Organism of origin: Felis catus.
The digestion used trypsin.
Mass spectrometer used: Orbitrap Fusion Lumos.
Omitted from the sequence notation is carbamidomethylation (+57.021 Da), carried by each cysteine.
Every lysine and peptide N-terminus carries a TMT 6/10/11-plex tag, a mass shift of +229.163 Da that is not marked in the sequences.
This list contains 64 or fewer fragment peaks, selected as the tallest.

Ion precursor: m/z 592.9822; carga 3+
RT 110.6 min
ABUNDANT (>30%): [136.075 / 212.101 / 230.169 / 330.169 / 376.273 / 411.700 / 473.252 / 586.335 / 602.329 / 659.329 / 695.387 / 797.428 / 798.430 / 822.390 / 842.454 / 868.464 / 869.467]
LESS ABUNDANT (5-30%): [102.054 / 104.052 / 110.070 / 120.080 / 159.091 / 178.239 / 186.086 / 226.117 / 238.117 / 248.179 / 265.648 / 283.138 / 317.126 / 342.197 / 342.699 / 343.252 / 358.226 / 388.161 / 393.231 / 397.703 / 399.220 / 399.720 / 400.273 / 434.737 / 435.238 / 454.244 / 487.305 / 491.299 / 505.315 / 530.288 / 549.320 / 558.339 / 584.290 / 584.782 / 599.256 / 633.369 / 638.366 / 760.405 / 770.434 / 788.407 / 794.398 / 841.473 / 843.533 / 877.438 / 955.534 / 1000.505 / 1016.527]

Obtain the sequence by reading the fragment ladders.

Neutral mass 1775.925 Da (precursor m/z 592.9822, 3+).

For the y series, read from the C-terminus and start from water plus a proton (19.018):
y1 376.273: +357.255 = K(+229.16)
y2 491.299: +115.026 = D
y3 638.366: +147.067 = F
y4 695.387: +57.021 = G
y5 842.454: +147.067 = F
y6 955.534: +113.080 = L/I
From the final y ion to the full peptide (MH+): 821.40 = a gap, left open

b ladder, starting at 1.007 for a proton, read from the N-terminus:
b1 393.231: +392.224 = Y with the terminal +229.16
b2 530.288: +137.057 = H
b3 659.329: +129.041 = E
b4 822.390: +163.061 = Y

Spectrum assigned to YHEYIFGFDK (calc. 1775.929 Da). The steps do not tell L from I, so the letters chosen there are not shown by the ladders.

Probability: 99%
Labelled peaks: imm E 102.054, imm H 110.070, imm F 120.080, imm Y 136.075, intact tag 230.169, b2^2 265.648, b3^2 330.169, y1 376.273, b1 393.231, b4^2 411.700, y2 491.299, b2 530.288, y3 638.366, b3 659.329, y4 695.387, a4 794.398, b4 822.390, y5 842.454, y6 955.534